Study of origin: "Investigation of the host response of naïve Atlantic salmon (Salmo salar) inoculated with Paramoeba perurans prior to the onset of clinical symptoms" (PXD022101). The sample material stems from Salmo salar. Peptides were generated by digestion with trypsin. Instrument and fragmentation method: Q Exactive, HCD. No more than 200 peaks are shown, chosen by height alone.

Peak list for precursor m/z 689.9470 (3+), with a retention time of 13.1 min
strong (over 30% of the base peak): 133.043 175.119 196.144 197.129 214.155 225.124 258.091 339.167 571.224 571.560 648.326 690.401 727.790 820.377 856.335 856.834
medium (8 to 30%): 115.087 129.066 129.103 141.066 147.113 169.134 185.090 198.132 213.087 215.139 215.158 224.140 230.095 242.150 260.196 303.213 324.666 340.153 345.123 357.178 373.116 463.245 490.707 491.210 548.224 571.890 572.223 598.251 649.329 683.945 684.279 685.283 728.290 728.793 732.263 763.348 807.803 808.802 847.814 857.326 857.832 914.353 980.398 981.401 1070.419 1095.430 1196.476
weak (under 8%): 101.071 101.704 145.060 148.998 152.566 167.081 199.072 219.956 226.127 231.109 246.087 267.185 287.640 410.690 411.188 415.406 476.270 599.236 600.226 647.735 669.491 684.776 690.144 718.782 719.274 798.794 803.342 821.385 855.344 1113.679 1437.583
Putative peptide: QLDPC(cam)SGNTDC(cam)GN(deam)GQC(cam)KR
P(correct): 99%
Other contenders: none close
Modified residues: carbamidomethylation on C5, carbamidomethylation on C11, deamidation on N13 and carbamidomethylation on C16
Elemental formula: C77H126N28O33S3
Calculated monoisotopic mass: 2066.8204 Da
Cleavages seen: 14 of 17
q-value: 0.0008
Measured neutral mass: 2066.819 Da
Marked peaks: 101.071 is a1; 133.043 is imm(C(cam)); 145.060 is internal SG; 175.119 is y1; 185.090 is internal DP-28; 213.087 is internal DP; 214.155 is a2; 215.158 is a2 isotope; 224.140 is b2-18; 225.124 is b2-17; 226.127 is b2-17 isotope; 230.095 is internal PC(cam)-28; 242.150 is b2; 258.091 is internal PC(cam); 287.640 is y4-17(2+); 303.213 is y2; 324.666 is y5(2+); 339.167 is b3-18; 340.153 is b3-17; 345.123 is internal PC(cam)S; 357.178 is b3; 373.116 is internal DPC(cam); 410.690 is y7(2+); 411.188 is y7(2+) isotope; 463.245 is y3; 490.707 is y8(2+); 491.210 is y8(2+) isotope; 548.224 is y9(2+); 571.224 is y15(3+); 571.560 is y15(3+) isotope; 571.890 is y15(3+) 2nd isotope; 572.223 is y15(3+) 3rd isotope; 648.326 is y5; 649.329 is y5 isotope; 683.945 is p-18(3+); 684.279 is y12(2+); 684.776 is y12(2+) isotope; 685.283 is y12(2+) 2nd isotope; 718.782 is y13-18(2+); 719.274 is y13-17(2+); 727.790 is y13(2+); 728.290 is y13(2+) isotope; 728.793 is y13(2+) 2nd isotope; 763.348 is y6; 798.794 is y14-18(2+); 803.342 is y7-17; 807.803 is y14(2+); 820.377 is y7; 821.385 is y7 isotope; 847.814 is y15-17(2+); 856.335 is y15(2+); 856.834 is y15(2+) isotope; 980.398 is y8; 981.401 is y8 isotope; 1070.419 is b10-18; 1095.430 is y9; 1196.476 is y10